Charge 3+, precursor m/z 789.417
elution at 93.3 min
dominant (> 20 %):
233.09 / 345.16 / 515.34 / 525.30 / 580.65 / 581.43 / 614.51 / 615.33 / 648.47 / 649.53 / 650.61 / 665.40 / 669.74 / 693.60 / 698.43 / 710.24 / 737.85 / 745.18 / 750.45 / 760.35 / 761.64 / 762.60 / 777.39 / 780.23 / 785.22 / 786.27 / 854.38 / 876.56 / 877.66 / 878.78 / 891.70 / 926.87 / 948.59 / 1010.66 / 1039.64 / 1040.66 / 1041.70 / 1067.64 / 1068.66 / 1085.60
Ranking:
  GRVPGLLGMEGPYYDFVVAGIR (confidence 99%)
Elemental formula: C109H168N28O29S; Intensity explained: 47%; Bonds covered: 11 of 21; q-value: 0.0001
Peaks accounted for: 345.16 [y3] | 515.34 [y5] | 580.65 [b6] | 614.51 [y6] | 615.33 [y6 iso1] | 650.61 [y11(2+)] | 665.40 [a7] | 693.60 [b7] | 750.45 [b8] | 761.64 [y7] | 876.56 [y8] | 926.87 [b17(2+)] | 1010.66 [b10] | 1039.64 [y9] | 1067.64 [b11] | 1068.66 [b11 iso1]

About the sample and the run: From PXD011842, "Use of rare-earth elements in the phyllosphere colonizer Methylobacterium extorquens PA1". The sample originates from Methylorubrum extorquens PA1. Sample conditions: strain: PA1; material: bacterial cells; setting: in planta (Arabidopsis thaliana phyllosphere). Digestion enzyme: trypsin. Tandem mass spectra were obtained on Orbitrap Fusion by means of HCD fragmentation. Fragment masses are of low resolution, good to about 0.5 m/z.